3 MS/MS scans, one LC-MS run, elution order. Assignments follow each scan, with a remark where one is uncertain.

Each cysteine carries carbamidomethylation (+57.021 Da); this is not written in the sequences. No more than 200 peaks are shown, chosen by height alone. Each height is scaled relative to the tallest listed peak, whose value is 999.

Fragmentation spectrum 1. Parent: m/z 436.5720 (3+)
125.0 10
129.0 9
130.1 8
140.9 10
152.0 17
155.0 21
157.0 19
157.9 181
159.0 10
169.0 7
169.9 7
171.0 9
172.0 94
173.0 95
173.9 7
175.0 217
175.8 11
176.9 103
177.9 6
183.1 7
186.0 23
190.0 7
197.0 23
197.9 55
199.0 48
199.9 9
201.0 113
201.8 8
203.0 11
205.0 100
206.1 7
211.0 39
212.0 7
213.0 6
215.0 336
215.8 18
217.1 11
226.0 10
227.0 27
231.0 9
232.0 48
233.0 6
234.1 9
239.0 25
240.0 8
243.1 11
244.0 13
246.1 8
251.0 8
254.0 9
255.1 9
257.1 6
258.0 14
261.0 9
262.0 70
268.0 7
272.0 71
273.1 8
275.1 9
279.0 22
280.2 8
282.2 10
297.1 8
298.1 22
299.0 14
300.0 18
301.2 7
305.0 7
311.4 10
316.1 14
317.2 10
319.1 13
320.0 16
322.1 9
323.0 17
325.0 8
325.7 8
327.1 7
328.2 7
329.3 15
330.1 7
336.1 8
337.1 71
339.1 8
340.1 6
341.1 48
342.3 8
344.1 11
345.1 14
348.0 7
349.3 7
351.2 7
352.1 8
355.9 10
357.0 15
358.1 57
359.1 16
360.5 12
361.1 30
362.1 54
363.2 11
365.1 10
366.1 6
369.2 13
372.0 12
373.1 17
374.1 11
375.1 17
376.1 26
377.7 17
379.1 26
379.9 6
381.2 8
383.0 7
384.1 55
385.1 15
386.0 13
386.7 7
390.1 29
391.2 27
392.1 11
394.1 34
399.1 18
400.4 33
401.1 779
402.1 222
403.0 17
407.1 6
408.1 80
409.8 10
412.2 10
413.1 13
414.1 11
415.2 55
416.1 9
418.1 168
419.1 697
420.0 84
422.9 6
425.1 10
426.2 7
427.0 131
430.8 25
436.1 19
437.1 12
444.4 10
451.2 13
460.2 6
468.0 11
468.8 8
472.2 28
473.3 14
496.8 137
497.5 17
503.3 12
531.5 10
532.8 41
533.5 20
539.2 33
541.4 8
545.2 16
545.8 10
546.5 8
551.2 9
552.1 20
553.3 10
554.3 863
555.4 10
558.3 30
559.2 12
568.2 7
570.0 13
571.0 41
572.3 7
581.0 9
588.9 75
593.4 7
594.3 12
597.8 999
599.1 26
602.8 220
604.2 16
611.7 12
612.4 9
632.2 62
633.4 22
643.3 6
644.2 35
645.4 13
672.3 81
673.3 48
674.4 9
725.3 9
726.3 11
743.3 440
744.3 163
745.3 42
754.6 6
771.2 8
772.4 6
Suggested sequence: LSDYGVQLREK, moderate
Peaks accounted for:
496.8  y8^2+
554.3  y9^2+ +D
597.8  y10^2+ +S
201.0  b2 +LS

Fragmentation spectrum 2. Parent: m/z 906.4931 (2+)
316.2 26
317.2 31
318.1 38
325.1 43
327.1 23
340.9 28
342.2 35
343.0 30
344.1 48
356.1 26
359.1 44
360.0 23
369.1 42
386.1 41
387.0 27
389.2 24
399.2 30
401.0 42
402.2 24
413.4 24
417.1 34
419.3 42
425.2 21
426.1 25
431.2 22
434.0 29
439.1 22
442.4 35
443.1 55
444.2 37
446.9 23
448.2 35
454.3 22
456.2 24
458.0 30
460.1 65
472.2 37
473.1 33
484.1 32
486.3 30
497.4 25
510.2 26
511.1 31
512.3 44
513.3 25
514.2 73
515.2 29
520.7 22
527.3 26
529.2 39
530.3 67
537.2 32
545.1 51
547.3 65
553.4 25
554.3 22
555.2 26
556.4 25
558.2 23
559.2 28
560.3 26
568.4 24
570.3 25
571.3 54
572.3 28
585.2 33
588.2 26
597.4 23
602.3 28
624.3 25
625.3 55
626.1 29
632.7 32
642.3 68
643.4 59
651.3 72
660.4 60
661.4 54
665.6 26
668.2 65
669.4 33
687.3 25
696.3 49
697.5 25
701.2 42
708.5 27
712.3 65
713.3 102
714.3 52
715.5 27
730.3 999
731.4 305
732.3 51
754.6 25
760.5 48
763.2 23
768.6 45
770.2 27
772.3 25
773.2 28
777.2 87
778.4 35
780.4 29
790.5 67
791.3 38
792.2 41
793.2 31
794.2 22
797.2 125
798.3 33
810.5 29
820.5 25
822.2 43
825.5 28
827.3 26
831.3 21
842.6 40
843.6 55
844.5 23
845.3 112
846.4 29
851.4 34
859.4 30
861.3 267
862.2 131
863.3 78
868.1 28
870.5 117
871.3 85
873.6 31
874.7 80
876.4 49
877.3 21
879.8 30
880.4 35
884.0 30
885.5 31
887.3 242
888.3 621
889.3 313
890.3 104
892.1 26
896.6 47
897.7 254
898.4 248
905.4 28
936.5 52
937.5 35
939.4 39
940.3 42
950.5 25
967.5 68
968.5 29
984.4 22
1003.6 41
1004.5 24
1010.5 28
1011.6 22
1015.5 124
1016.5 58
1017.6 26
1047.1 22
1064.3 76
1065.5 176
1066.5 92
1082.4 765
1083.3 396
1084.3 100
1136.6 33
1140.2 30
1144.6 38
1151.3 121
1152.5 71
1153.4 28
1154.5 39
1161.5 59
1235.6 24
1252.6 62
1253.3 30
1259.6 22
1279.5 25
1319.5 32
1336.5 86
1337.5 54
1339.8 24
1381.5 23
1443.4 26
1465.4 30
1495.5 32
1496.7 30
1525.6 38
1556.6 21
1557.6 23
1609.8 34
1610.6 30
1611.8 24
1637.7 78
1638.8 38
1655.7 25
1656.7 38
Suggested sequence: no reliable match

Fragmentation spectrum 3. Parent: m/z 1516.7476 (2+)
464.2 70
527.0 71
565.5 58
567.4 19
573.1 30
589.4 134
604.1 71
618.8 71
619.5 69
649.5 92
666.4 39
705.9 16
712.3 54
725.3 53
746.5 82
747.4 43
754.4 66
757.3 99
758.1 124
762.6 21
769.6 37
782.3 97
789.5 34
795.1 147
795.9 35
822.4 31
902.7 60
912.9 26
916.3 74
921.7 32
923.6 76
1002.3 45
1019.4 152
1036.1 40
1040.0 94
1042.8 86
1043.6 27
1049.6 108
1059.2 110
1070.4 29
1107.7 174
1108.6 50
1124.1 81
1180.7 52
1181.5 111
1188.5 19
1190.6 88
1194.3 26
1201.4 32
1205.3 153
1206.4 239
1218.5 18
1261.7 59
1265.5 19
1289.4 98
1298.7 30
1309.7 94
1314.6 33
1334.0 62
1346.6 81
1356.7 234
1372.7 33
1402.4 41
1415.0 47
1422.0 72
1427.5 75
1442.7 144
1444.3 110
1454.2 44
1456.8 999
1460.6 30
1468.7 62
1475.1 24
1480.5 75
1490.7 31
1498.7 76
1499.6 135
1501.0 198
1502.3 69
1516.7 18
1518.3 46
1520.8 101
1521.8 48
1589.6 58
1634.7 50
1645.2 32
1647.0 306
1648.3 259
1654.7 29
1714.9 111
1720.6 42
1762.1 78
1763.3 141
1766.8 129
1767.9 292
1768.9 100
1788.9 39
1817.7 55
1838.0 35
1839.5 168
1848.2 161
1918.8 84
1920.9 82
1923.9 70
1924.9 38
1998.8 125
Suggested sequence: unidentified

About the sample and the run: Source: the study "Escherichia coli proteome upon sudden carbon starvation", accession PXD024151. Sample origin: Escherichia coli. Conditions of this sample: material: cells. The digestion used trypsin. Fragmentation was carried out by CID, with LTQ Orbitrap Elite as the instrument. The fragment scans are low resolution (about ±0.5 m/z).